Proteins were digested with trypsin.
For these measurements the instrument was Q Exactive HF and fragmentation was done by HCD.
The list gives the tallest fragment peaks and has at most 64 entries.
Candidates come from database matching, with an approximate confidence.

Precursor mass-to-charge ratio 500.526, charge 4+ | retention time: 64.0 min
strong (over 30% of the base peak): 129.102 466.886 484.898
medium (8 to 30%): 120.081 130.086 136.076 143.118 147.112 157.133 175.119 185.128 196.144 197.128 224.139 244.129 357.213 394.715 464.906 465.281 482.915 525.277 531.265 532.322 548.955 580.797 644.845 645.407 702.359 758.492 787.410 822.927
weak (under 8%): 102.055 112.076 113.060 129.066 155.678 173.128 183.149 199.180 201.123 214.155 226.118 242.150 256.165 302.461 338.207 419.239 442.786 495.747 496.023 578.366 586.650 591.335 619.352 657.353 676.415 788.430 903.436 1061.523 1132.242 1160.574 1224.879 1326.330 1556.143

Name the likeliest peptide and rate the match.
QLLAGLDKVASDLDRQEK
ID confidence: high, 99%

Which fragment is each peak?
147.112 y1; 788.430 y6; 394.715 y6^2; 495.747 y8^2; 1061.523 y9; 531.265 y9^2; 580.797 y10^2; 644.845 y11^2; 702.359 y12^2; 787.410 y14^2; 525.277 y14^3; 822.927 y15^2; 548.955 y15^3; 586.650 y16^3; 242.150 b2; 129.102 y1-18; 130.086 y1-17; 224.139 b2-18; 338.207 b3-17; 465.281 b5-18; 578.366 b6-18; 214.155 a2; 496.023 precursor-18^4; 357.213 int(LDK); 102.055 immonium E

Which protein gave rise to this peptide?
Periplakin (PPL, O60437), residues 506 to 523.